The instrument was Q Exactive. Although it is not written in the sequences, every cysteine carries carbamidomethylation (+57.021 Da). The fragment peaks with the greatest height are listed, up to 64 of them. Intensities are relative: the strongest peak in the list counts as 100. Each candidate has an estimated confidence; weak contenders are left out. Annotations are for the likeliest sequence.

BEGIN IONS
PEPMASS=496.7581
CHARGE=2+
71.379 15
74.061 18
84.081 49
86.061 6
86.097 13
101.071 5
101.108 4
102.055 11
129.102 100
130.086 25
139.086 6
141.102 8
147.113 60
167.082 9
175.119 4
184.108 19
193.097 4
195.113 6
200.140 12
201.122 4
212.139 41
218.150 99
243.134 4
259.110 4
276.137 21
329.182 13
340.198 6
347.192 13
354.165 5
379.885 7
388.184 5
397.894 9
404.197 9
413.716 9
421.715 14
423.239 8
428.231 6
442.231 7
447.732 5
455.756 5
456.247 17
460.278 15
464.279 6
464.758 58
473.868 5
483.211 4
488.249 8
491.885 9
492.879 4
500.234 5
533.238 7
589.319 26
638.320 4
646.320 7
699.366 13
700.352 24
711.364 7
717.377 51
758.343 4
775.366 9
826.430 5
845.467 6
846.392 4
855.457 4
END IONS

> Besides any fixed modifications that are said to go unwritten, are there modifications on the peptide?
Yes, record oxidation on M1.

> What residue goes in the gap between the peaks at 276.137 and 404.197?
The interval measures 128.060 and matches glutamine (Q), residue mass 128.059.

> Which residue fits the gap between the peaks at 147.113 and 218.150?
The match is alanine (A): gap 71.037, residue mass 71.037.

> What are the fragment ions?
y1 147.113; y2 218.150; y3 347.192; y4 460.278; y5 589.319; y6 717.377; y7 845.467; y7++ 423.239; b2 276.137; b3 404.197; b4 533.238; b5 646.320; b6 775.366; b6++ 388.184; y1-H2O 129.102; y1-NH3 130.086; y2-H2O 200.140; y2-NH3 201.122; y3-H2O 329.182; y6-H2O 699.366; y6-NH3 700.352; b2-CH4SO 212.139; b2-NH3 259.110; b3-CH4SO 340.198; b6-CH4SO 711.364; b6-NH3 758.343; precursor-CH4SO++ 464.758; precursor-NH3++ 488.249; int. EL 243.134; int. QELE 500.234; imm(K-NH3) 84.081; imm(L/I) 86.097; imm(Q) 101.071; imm(K) 101.108; imm(E) 102.055

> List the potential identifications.
M[+15.9949]KQELEAK
Confidence: 99%

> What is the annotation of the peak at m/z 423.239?
m/z 423.239 is due to y7++, that is, the last 7 residues (KQELEAK), charge 2+.